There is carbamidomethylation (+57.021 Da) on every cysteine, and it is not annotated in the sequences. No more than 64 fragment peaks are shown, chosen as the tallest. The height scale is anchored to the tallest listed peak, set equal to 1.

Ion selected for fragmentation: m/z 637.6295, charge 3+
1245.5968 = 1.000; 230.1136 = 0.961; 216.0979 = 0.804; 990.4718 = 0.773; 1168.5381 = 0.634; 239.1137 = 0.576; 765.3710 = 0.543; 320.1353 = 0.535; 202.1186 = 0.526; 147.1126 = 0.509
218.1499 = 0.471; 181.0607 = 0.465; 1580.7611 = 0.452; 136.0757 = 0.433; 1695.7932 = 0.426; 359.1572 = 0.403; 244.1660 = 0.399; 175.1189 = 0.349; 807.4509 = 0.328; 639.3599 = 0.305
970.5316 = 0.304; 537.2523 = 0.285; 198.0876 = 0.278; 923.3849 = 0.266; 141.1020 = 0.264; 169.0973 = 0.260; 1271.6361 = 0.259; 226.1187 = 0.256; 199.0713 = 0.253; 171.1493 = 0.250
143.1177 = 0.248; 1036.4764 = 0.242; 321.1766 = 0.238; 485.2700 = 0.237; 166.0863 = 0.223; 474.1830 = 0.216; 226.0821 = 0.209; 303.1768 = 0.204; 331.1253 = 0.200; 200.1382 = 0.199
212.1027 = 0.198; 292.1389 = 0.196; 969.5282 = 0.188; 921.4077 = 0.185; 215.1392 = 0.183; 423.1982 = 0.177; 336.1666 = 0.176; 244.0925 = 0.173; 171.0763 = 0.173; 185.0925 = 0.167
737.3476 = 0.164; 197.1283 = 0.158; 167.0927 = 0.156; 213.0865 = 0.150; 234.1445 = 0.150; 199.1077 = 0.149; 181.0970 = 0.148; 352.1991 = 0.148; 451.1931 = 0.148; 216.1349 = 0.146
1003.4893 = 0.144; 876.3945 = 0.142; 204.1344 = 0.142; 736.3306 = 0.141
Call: SQDPTHPSAPQEVTDSSK
Estimated confidence: very high
Next best: none
Formula: C78H123N23O33
Monoisotopic mass: 1909.8654 Da
Share of listed intensity explained: 35%
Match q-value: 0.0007
Protein match: Serine/threonine-protein phosphatase 6 regulatory subunit 1 (Ppp6r1, Q7TSI3)
Residues: 750-767
Measured neutral mass: 1909.867 Da
Order not shown by the fragments: S1-Q2, P4-H6, P7-A9, P10-Q11, E12-V13, T14-D15
Peaks accounted for: 147.1126 y1, 234.1445 y2, 321.1766 y3, 537.2523 y5, 765.3710 y7, 990.4718 y9, 1245.5968 y12, 1580.7611 y15, 1695.7932 y16, 216.0979 b2, 331.1253 b3, 921.4077 b9, 216.1349 y2-H2O, 876.3945 y8-NH3, 198.0876 b2-H2O, 199.0713 b2-NH3, 336.1666 internal PTH, 423.1982 internal THPS, 451.1931 internal DPTH

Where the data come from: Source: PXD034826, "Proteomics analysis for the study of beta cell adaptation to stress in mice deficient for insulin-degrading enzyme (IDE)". The biological source of the sample is Mus musculus. Experimental condition: strain: NOD; material: pancreatic islets. Cleavage enzyme: trypsin. Spectrometer: timsTOF. Note that fragments of known charge are reported as if singly charged.